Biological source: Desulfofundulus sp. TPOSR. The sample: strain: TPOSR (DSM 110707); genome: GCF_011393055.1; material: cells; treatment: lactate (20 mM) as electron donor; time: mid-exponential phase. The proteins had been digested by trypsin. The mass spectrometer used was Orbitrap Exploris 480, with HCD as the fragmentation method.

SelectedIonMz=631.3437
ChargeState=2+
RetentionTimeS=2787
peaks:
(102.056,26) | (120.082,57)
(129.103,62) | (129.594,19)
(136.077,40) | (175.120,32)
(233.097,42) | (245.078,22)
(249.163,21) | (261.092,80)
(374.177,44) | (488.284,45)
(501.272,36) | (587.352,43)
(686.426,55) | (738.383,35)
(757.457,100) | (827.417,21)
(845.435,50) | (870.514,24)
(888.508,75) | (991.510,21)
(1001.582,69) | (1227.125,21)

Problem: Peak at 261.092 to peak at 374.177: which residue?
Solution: The gap amounts to 113.085; the matching residue is leucine or isoleucine (L/I) at residue mass 113.084.

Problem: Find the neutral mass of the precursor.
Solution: A neutral mass of 1260.673 Da follows from (m/z − 1.00728) × 2.

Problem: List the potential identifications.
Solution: MELMAVIEGLR [probable, 90%]

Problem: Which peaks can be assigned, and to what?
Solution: Imm-E = 102.06, y1 = 175.12, a2 = 233.10, b2 = 261.09, b3 = 374.18, y5 = 587.35, y6 = 686.43, y7 = 757.46, y8 = 888.51, y9 = 1001.58

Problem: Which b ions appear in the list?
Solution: b2 and b3.

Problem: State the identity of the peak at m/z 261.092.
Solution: m/z 261.092: b2, the first 2 residues (ME), charge 1+.

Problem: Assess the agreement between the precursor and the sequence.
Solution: m/z calculated: 631.3358. Resulting error: +12.5 ppm.

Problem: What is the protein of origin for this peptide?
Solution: Ribonuclease H (rnhA, A0A1M6J4T1, Desulfofundulus thermosubterraneus), residues 49 to 59.